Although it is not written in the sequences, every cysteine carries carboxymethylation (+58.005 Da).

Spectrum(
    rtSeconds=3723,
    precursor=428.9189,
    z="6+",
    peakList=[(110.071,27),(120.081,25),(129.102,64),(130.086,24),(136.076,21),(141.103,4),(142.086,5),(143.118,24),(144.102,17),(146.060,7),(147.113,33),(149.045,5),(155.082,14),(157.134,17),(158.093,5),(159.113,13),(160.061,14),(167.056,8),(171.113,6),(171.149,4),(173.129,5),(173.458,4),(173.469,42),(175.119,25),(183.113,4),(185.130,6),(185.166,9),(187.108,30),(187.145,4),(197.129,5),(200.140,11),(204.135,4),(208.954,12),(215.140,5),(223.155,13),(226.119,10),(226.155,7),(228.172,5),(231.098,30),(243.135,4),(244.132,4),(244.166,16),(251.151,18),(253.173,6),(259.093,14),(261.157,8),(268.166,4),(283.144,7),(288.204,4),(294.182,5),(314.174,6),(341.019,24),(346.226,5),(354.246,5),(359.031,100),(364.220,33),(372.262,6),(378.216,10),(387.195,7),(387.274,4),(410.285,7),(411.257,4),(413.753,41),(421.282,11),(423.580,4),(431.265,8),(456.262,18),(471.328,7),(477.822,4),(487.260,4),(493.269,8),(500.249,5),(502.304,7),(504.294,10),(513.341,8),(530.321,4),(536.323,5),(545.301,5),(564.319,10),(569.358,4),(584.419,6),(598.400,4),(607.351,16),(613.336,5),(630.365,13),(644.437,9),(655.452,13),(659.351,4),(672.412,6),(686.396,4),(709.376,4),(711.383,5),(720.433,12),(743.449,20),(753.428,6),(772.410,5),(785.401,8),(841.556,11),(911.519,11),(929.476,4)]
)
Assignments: nothing assigned
Proposed peptides: unidentified
Precursor neutral mass: 2567.470 Da

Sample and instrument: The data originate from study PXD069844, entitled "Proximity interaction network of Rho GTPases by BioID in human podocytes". Sample species: Homo sapiens. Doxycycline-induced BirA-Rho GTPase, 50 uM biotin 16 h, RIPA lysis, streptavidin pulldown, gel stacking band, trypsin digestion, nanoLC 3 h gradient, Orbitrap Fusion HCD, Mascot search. Sample conditions: material: immortalized podocytes, streptavidin pulldown; treatment: BioID bait Cdc42; genotype: wild type. The digesting enzyme was trypsin. For these measurements the instrument was Orbitrap Fusion.